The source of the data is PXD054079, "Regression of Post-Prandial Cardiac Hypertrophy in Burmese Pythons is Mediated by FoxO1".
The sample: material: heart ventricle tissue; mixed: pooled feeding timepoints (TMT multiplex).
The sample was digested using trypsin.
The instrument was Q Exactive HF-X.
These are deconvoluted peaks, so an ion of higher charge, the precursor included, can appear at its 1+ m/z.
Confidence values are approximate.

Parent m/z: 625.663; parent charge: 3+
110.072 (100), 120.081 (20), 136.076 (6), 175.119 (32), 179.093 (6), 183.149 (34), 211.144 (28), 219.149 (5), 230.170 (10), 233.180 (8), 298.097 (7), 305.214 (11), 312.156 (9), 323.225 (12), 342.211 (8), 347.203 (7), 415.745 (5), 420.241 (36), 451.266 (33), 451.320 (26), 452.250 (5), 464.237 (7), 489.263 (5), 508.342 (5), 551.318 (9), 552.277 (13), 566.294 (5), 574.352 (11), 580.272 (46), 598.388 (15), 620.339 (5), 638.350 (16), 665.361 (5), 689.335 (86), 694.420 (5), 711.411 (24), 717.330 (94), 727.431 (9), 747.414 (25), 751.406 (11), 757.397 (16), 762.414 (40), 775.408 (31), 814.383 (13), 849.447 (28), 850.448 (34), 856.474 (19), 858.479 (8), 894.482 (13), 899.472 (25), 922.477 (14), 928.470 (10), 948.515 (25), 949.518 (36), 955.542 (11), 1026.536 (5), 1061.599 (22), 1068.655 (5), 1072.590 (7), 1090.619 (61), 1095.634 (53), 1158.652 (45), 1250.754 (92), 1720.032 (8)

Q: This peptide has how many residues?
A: Its length is 13 residues.

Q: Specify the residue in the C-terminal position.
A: R (arginine).

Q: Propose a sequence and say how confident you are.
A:
  (+304.21)-DC(+57.02)HPLVSPVDYLR | 99%

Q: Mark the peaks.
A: imm(H) = 110.072, imm(Y) = 136.076, y1 = 175.119, internal PL-CO = 183.149, internal PL = 211.144, internal C(+57.02)H = 298.097, intact tag = 305.214, internal PVD = 312.156, b1 = 420.241, y3 = 451.266, b5++ = 464.237, a2 = 552.277, y4 = 566.294, b2 = 580.272, y5 = 665.361, a3 = 689.335, b3 = 717.330, y6 = 762.414, b4 = 814.383, y7 = 849.447, y8 = 948.515, b6 = 1026.536, y9 = 1061.599, y10 = 1158.652

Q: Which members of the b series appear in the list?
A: b1, b2, b3, b4, b5 and b6.

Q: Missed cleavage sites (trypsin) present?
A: The peptide contains none.

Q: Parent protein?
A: IgGFc-binding protein-like (LOC103051109, A0A9F2R171), residues 1159 to 1171.

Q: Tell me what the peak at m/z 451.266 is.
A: The identity of the m/z 451.266 peak is y3: the last 3 residues (YLR), charge 1+.